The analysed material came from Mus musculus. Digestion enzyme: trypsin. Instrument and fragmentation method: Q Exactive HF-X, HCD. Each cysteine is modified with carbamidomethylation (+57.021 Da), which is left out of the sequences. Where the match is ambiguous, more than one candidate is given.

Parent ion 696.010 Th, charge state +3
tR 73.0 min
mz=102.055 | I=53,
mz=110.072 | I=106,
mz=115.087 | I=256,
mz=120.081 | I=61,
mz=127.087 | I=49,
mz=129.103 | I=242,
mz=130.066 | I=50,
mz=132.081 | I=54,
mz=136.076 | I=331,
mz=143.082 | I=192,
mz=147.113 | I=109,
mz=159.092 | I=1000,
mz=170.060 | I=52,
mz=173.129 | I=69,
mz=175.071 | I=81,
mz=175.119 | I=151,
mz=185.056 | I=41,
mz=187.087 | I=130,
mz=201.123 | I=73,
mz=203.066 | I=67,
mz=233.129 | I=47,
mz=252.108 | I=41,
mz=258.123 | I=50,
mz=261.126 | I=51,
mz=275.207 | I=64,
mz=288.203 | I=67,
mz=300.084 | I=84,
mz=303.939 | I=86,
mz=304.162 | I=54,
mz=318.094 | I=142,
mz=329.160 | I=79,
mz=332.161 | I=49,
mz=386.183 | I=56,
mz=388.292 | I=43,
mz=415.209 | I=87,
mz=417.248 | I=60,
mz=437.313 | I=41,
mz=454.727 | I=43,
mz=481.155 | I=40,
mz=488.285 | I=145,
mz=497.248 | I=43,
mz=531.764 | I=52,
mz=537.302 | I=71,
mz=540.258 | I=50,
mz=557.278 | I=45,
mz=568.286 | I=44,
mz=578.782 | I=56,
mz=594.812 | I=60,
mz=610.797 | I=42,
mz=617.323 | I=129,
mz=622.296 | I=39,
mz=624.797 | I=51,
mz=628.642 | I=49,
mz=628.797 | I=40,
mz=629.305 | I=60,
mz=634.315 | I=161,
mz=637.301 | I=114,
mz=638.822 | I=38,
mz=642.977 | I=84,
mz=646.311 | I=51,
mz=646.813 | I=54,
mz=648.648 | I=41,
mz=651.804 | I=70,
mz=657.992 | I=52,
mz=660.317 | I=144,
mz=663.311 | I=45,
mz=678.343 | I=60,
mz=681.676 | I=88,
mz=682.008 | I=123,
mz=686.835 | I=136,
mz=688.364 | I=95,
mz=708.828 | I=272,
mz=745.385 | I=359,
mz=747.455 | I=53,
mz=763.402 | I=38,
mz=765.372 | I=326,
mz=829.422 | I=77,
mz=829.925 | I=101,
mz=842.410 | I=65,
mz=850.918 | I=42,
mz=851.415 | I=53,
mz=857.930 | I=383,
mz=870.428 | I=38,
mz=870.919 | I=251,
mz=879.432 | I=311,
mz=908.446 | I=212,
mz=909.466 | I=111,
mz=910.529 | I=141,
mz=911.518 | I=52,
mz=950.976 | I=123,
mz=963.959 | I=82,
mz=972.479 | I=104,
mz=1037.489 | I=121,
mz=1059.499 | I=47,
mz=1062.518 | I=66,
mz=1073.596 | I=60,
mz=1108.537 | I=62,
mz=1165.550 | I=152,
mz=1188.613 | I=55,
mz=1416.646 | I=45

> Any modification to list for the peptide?
Yes, the peptide carries carbamylation on K5.

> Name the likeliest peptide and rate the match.
AAWGK[+43.0058]IGGHGAEYGAEALER
Confidence in the match: probable

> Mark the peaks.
[(175.119, "y1"), (304.162, "y2"), (417.248, "y3"), (488.285, "y4"), (617.323, "y5"), (688.364, "y6"), (745.385, "y7"), (908.446, "y8"), (454.727, "y8++"), (1037.489, "y9"), (1108.537, "y10"), (1165.550, "y11"), (651.804, "y12++"), (1416.646, "y14"), (708.828, "y14++"), (765.372, "y15++"), (850.918, "y16++"), (879.432, "y17++"), (972.479, "y18++"), (648.648, "y18+++"), (143.082, "b2"), (329.160, "b3"), (386.183, "b4"), (557.278, "b5"), (842.410, "y16-NH3++"), (870.428, "y17-H2O++"), (870.919, "y17-NH3++"), (963.959, "y18-NH3++"), (540.258, "b5-NH3"), (115.087, "a2"), (252.108, "int GGH"), (258.123, "int AW"), (415.209, "int WGK[+43.0058]"), (102.055, "immonium E"), (110.072, "immonium H"), (136.076, "immonium Y"), (159.092, "immonium W"), (851.415, "y16++ M+1")]